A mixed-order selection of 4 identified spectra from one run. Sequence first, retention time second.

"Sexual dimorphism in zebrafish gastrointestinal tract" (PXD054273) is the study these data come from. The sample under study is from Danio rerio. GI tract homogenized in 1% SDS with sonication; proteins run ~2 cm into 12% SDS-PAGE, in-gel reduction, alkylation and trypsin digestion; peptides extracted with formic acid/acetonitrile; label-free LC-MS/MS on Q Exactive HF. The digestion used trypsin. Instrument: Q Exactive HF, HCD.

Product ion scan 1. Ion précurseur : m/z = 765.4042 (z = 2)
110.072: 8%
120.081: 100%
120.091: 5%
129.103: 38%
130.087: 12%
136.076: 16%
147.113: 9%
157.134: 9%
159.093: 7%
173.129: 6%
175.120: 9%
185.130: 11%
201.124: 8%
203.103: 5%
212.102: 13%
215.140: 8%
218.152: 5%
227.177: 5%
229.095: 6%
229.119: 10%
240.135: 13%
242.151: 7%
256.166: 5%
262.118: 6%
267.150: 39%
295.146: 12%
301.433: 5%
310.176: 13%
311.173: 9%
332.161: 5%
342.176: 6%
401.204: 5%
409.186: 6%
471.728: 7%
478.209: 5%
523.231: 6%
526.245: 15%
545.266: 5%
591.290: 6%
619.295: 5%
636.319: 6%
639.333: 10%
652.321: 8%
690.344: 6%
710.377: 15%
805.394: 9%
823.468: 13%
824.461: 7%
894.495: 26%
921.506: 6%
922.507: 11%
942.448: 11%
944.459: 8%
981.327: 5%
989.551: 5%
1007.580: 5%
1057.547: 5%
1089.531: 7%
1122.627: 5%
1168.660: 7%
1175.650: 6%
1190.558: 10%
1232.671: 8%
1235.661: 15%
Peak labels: y2 = 310.176; y4 = 526.245; y5 = 639.333; y6 = 710.377; y7 = 823.468; y8 = 894.495; y9 = 1007.580; y11 = 1235.661; b2 = 295.146; b3 = 409.186; b4 = 523.231; b5 = 636.319; y9-18 = 989.551; b5-17 = 619.295; a2 = 267.150; int(LA-28) = 157.134; int(LS-28) = 173.129; int(LA) = 185.130; int(LS) = 201.124; int(NN) = 229.095; int(ALA) = 256.166; int(FN) = 262.118; int(NNL) = 342.176; int(ALSE) = 401.204; immonium F = 120.081; immonium Y = 136.076
Rank 1: FFNNLALALSEKY (prob. 0.99)
Retention time: 73.0 min

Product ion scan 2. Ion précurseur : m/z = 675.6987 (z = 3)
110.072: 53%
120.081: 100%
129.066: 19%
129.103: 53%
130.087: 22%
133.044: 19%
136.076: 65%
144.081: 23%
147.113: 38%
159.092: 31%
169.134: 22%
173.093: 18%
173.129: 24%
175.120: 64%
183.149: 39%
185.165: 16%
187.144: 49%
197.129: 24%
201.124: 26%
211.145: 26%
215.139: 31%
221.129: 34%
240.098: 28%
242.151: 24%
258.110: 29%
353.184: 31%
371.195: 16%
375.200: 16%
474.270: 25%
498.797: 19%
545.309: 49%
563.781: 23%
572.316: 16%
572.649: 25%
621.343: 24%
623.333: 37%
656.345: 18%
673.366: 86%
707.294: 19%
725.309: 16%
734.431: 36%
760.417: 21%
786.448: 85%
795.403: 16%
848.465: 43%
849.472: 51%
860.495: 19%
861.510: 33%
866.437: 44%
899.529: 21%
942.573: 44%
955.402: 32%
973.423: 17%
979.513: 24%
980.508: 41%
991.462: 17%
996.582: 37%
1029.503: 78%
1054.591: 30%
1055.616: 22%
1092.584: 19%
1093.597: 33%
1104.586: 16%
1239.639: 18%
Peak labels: y1 = 175.120; y3 = 375.200; y4 = 474.270; y5 = 545.309; y6 = 673.366; y7 = 786.448; y8 = 899.529; y9 = 996.582; y9^2+ = 498.797; b2 = 215.139; b8 = 795.403; b9 = 866.437; b10 = 1029.503; b11^2+ = 563.781; b12 = 1239.639; y6-17 = 656.345; b2-18 = 197.129; a2 = 187.144; int(AVA) = 242.151; int(AVAE) = 371.195; immonium H = 110.072; immonium Y = 136.076
Rank 1: TLGGDHTIAYPILQAVAER (prob. 0.99)
Retention time: 71.0 min

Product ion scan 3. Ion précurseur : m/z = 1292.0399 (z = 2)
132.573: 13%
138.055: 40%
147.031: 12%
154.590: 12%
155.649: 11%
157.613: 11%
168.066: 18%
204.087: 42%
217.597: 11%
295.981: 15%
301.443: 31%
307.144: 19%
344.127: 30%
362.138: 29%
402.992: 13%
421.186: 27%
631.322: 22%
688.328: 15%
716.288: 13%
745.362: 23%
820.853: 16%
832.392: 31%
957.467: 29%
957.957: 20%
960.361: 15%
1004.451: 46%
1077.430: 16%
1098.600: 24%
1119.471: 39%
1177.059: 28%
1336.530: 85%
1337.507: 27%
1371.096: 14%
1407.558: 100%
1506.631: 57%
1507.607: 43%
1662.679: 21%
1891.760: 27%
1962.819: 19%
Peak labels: y2 = 307.144; y3 = 421.186; y5 = 631.322; y7 = 745.362; y8 = 832.392; y10 = 1004.451; y11 = 1119.471; y13 = 1336.530; y14 = 1407.558; y15 = 1506.631; y20 = 1891.760; y21 = 1962.819; b3 = 362.138; b11 = 1077.430; b3-18 = 344.127; b10-18 = 960.361
Rank 1: ETMVC(+57.02)AGGDGVVAGC(+57.02)N(+0.98)GDSGGPLNC(+57.02)K (prob. 0.90)
Retention time: 47.0 min

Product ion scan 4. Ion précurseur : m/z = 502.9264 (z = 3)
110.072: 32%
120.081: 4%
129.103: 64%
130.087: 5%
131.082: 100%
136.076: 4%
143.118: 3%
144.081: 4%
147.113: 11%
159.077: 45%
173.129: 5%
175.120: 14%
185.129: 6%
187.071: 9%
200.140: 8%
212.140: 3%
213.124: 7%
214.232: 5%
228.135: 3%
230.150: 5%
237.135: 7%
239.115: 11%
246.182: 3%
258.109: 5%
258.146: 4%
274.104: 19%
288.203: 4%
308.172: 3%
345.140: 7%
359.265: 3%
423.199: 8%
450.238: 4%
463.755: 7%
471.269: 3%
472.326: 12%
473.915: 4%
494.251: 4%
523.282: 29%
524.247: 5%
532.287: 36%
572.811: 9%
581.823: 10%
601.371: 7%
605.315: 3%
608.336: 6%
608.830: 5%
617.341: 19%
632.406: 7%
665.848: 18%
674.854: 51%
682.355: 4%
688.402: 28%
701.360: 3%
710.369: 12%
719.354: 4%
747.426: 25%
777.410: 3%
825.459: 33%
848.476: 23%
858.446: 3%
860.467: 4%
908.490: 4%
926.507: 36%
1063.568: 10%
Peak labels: y1 = 175.120; y2 = 288.203; y4 = 472.326; y5 = 601.371; y6 = 688.402; y7 = 825.459; y8 = 926.507; y8^2+ = 463.755; y9 = 1063.568; y9^2+ = 532.287; y10^2+ = 581.823; y11^2+ = 617.341; y12^2+ = 674.854; y12^3+ = 450.238; y13^2+ = 710.369; y13^3+ = 473.915; b2 = 159.077; b3 = 274.104; b4 = 345.140; y8-18 = 908.490; y9-18^2+ = 523.282; y10-18^2+ = 572.811; y11-18^2+ = 608.336; y11-17^2+ = 608.830; y12-18^2+ = 665.848; y13-18^2+ = 701.360; a2 = 131.082; int(AL) = 185.129; int(AD) = 187.071; int(VH) = 237.135; int(HT) = 239.115; int(ADA) = 258.109; int(AVH) = 308.172; int(DAVH) = 423.199; immonium H = 110.072
Rank 1: SADAVHTHSEALLR (prob. 0.99)
Retention time: 13.4 min